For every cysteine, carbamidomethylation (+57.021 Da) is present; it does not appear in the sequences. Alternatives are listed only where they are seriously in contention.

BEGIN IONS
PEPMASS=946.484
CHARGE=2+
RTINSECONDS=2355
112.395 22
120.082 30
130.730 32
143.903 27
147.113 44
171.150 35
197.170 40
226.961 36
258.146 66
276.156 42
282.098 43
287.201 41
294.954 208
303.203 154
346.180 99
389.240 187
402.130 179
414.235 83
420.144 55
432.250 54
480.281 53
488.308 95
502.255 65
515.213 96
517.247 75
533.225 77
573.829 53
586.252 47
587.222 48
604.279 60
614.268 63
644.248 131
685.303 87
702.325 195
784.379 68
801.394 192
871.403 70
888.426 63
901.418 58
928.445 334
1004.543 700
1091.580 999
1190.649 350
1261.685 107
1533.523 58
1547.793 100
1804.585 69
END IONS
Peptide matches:
#1 VVM[Oxidation]GNNAVSPYQQVIEK - 0.99
Modified residues: oxidation on M3 | Chemical formula: C82H134N22O27S | Bonds covered: 10 of 16 | Order not fixed by the main ion series: V1-M3, G4-N5, P10-Q13
Fragment matches:
147.113 y1
171.150 a2
258.146 y2-H2O
276.156 y2
346.180 b3
389.240 y3
488.308 y4
517.247 b5
614.268 b6-NH3
685.303 b7-NH3
702.325 b7
801.394 b8
871.403 b9-NH3
888.426 b9
1004.543 y8
1091.580 y9
1190.649 y10
1261.685 y11

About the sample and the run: The sample was obtained from Homo sapiens. Fragmentation was done with HCD.